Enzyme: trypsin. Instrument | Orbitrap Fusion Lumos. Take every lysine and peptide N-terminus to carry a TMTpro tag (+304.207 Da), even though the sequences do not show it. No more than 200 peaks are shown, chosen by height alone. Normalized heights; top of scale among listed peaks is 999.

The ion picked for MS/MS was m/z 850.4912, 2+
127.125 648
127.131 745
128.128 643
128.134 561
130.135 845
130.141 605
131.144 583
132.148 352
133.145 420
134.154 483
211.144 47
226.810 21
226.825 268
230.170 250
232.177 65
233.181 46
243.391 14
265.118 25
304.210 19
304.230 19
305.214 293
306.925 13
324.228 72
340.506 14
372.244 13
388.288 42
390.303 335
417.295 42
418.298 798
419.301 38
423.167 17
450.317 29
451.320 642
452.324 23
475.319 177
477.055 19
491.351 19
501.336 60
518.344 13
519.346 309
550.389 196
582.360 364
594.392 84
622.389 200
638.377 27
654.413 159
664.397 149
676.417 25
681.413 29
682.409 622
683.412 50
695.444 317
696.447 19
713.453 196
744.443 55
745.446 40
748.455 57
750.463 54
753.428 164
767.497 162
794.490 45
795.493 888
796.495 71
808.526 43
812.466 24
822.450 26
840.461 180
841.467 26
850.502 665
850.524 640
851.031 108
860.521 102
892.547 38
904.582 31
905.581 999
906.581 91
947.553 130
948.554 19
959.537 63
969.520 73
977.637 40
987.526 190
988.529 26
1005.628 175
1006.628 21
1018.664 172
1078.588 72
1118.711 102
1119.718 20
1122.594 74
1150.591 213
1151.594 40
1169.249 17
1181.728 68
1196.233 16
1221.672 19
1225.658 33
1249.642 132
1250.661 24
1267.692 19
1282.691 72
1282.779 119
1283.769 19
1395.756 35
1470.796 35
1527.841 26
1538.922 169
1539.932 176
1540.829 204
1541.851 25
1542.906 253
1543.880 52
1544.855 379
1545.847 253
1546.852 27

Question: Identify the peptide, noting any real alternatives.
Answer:
* LGFMSFYVK	99%

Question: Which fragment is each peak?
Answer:
451.320 → y1
550.389 → y2
713.453 → y3
860.521 → y4
947.553 → y5
1078.588 → y6
1225.658 → y7
1282.691 → y8
418.298 → b1
475.319 → b2
622.389 → b3
753.428 → b4
840.461 → b5
987.526 → b6
1150.591 → b7
822.450 → b5-H2O
969.520 → b6-H2O
390.303 → a1
594.392 → a3
812.466 → a5
959.537 → a6
1122.594 → a7
423.167 → internal GFMS
305.214 → tag ion
127.125 → tag reporter
127.131 → tag reporter
128.128 → tag reporter
128.134 → tag reporter
130.135 → tag reporter
130.141 → tag reporter
131.144 → tag reporter
132.148 → tag reporter
133.145 → tag reporter
134.154 → tag reporter
419.301 → b1 isotope
452.324 → y1 isotope
841.467 → b5 isotope
948.554 → y5 isotope
988.529 → b6 isotope
1151.594 → b7 isotope
Likely also present: ITYLPIIMK, charge 2, m/z 850.54; its peaks: b2 519.346, y2 582.360, b3 682.409, y3 695.444, b4 795.493, y4 808.526, b5 892.547, y5 905.581, b6 1005.628, y6 1018.664, b7 1118.711, y7 1181.728, y8 1282.779